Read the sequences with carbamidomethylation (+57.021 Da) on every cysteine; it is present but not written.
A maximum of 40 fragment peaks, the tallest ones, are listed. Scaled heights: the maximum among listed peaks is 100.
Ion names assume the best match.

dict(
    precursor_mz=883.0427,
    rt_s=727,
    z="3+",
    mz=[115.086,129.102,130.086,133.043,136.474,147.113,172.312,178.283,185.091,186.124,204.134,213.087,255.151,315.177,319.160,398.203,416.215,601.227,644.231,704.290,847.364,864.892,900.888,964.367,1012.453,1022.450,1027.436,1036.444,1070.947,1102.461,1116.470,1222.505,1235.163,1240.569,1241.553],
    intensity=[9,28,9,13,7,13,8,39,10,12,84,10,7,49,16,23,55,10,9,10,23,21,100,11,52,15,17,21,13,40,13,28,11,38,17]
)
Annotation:
147.113 y1 +K
204.134 y2 +G
319.160 y3 +D
416.215 y4 +P
847.364 y8
704.290 y12++
315.177 b3 +ASR
1012.453 b9
1240.569 b11 +ID
900.888 b15++
1036.444 b18++ +PSS
1116.470 b19++ +C
1222.505 b21++ +PD
129.102 y1-H2O
130.086 y1-NH3
186.124 y2-H2O
398.203 y4-H2O
1027.436 b18-H2O++
185.091 int PS
213.087 int DP
601.227 int PVCED
644.231 int PSSCPD
133.043 imm C(cam)
Possible identities:
1) ASRPPVCEDIDECRDPSSCPDGK | 0.90
Modified residues: only the fixed ones
Monoisotopic mass: 2646.1109 Da
Bonds covered: 9 of 22
From protein: Latent-transforming growth factor beta-binding protein 3 (LTBP3, Q9NS15)
Precursor neutral mass: 2646.106 Da

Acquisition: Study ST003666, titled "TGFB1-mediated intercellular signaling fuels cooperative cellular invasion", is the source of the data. Source organism: Homo sapiens. Conditions of this sample: material: conditioned medium; strain: leader subpopulation. Peptides were generated by digestion with trypsin. Instrument: Thermo Orbitrap Fusion Lumos Tribrid; fragmentation: HCD.